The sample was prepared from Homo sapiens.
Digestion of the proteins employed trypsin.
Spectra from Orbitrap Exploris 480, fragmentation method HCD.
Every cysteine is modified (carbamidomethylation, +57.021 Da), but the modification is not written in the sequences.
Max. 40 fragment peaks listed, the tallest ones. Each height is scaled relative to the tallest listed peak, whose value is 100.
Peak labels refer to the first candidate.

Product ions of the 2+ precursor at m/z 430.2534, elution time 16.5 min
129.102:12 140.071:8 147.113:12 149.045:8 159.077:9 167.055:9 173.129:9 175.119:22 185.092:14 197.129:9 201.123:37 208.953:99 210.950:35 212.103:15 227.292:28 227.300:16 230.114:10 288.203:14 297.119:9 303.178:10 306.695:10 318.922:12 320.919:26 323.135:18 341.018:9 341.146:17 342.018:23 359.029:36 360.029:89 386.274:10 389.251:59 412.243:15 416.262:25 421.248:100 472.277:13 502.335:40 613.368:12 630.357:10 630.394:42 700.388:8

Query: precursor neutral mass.
It comes to 858.492 Da, via (m/z − 1.00728) × 2.

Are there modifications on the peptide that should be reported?
None.

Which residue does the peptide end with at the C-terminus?
The residue is arginine (R).

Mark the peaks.
175.119,y1
288.203,y2
389.251,y3
502.335,y4
630.394,y5
230.114,b2
613.368,y5-NH3
306.695,y5-H2O²⁺
212.103,b2-H2O
341.146,b3-NH3
421.248,p-H2O²⁺

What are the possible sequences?
QTQITLR 99%

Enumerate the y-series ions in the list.
y1, y2, y3, y4 and y5.

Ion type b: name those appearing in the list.
b2.